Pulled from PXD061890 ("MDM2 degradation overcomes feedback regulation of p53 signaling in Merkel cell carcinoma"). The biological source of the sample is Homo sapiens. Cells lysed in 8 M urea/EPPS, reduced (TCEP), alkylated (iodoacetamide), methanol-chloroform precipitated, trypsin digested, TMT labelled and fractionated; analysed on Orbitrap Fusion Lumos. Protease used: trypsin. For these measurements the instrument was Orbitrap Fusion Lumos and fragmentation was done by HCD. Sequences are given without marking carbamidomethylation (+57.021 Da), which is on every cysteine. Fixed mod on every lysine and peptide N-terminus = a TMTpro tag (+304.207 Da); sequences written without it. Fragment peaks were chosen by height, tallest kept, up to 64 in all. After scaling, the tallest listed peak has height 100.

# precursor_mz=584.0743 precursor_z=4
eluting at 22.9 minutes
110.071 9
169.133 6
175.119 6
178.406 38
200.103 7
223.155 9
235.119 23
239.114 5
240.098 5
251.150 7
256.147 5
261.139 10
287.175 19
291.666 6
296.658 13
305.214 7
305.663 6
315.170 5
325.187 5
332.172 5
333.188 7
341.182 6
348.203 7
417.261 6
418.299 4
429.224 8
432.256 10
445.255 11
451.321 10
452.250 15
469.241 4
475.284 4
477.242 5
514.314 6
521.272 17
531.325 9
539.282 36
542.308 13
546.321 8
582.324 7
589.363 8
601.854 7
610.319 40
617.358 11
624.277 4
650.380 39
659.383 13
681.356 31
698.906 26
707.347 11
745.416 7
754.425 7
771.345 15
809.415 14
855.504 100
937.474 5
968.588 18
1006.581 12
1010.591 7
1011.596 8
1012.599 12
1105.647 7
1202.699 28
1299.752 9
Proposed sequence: M[Oxidation]SAAQQPPPHIPVQVVGTR, probability 0.99
Theoretical neutral mass: 2332.2646 Da
Error: +1.5 ppm
Share of listed intensity explained: 71%
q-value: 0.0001
Measured neutral mass: 2332.268 Da
Order taken from the database: P12-V13, G17-T18
Interpreted peaks: 175.119: y1, 333.188: y3, 432.256: y4, 531.325: y5, 659.383: y6, 855.504: y8, 968.588: y9, 1105.647: y10, 1202.699: y11, 601.854: y11++, 1299.752: y12, 650.380: y12++, 698.906: y13++, 452.250: b1, 539.282: b2, 610.319: b3, 681.356: b4, 809.415: b5, 937.474: b6, 754.425: y14-NH3++, 475.284: b2-CH4SO, 521.272: b2-H2O, 546.321: b3-CH4SO, 617.358: b4-CH4SO, 745.416: b5-CH4SO, 582.324: a3, 200.103: internal AQ, 223.155: internal HI-CO, 235.119: internal PH, 251.150: internal HI, 325.187: internal PVQ, 332.172: internal PPH, 348.203: internal PHI, 429.224: internal PPPH, 445.255: internal PPHI, 542.308: internal PPPHI, 110.071: H immonium, 305.214: cleaved tag